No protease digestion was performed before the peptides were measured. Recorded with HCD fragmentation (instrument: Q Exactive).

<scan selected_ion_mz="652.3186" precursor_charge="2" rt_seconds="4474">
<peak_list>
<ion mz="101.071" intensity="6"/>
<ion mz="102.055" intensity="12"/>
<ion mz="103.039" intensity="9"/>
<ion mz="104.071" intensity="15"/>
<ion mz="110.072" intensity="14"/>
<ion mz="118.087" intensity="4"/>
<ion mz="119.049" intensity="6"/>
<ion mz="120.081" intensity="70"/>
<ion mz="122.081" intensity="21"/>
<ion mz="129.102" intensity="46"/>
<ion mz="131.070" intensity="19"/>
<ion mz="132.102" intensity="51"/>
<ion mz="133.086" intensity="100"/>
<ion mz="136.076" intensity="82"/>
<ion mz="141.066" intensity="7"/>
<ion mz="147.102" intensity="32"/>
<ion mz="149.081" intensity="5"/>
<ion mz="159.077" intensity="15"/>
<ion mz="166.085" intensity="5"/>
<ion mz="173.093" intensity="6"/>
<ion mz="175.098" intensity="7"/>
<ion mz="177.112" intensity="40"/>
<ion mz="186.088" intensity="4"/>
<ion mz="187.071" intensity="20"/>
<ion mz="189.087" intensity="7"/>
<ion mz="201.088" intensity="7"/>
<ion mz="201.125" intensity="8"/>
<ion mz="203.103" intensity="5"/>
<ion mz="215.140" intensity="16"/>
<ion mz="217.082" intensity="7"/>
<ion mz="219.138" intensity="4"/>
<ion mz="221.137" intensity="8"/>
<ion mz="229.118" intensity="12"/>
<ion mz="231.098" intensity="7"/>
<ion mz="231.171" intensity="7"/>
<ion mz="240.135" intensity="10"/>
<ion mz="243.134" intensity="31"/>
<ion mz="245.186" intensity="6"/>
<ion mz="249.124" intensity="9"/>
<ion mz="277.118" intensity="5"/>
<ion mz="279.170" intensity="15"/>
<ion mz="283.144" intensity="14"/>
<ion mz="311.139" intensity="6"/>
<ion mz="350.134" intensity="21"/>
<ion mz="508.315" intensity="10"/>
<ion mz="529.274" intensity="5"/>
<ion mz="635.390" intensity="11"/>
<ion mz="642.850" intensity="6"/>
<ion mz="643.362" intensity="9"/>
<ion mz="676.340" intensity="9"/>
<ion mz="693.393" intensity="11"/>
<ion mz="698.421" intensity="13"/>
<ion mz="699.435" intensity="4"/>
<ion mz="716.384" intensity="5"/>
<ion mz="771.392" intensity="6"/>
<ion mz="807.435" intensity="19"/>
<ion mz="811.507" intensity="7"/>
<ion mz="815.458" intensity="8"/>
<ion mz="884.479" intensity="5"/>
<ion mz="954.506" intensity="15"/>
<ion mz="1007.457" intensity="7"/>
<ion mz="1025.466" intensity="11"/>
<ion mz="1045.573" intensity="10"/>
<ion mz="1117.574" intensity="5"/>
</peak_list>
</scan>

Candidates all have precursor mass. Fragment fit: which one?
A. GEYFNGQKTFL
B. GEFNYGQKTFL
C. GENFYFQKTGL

Answer: A (GEYFNGQKTFL). b and y ions with a match: 10 for A, 7 for B and 4 for C.

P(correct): 99%
Identified fragments:
y1: 132.102
y2: 279.170
y4: 508.315
y6: 693.393
y7: 807.435
y8: 954.506
y9: 1117.574
b2: 187.071
b3: 350.134
b9: 1025.466
b9-H2O: 1007.457
a2: 159.077
Q immonium: 101.071
E immonium: 102.055
F immonium: 120.081
Y immonium: 136.076